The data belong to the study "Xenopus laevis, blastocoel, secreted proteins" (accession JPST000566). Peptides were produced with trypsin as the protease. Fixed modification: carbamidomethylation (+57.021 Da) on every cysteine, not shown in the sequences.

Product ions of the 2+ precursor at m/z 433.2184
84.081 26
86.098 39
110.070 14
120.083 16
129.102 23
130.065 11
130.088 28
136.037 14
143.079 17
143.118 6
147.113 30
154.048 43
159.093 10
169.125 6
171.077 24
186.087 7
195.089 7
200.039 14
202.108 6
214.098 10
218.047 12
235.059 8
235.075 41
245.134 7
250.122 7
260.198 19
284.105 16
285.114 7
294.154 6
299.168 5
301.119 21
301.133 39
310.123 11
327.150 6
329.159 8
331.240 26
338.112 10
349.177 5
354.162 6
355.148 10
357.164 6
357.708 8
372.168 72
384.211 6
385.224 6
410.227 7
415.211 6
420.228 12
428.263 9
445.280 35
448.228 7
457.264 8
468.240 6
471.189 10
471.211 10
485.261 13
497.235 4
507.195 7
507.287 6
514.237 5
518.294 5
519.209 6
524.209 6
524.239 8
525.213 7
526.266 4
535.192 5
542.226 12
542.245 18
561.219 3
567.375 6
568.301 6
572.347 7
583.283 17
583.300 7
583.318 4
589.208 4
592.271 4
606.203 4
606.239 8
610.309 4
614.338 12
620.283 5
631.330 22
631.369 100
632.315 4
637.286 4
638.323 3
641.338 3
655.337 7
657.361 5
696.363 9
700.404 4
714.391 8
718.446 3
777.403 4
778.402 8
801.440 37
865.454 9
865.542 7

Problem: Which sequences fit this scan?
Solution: SM[Oxidation]WNALK
Assignment confidence: firm, 99%
Other candidates: none in contention

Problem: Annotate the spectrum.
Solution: y5+ (631.37), internal WNA (372.17), b2+ (235.08), imm(L/I) (86.10), y4+ (445.28), y1+ (147.11), y1-NH3+ (130.09), y3+ (331.24), imm(K-NH3) (84.08), b2-CH4SO+ (171.08), y1-H2O+ (129.10), y2+ (260.20), b5-CH4SO+ (542.25), internal WNAL (485.26), y5-NH3+ (614.34), imm(W) (159.09), y4-NH3+ (428.26), b5+ (606.24), y6-CH4SO+ (714.39), y6+ (778.40), b3-CH4SO+ (357.16), internal M[Oxidation]WNA (519.21), internal NAL (299.17), b4+ (535.19), b5-NH3+ (589.21)

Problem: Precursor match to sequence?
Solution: The error is +6.8 ppm relative to the theoretical m/z of 433.2155.

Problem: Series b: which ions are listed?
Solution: b2, b4 and b5.

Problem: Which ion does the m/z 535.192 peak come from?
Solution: m/z 535.192 is labelled b4+, which refers to the first 4 residues (SMWN), charge 1+.

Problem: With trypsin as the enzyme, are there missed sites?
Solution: None present.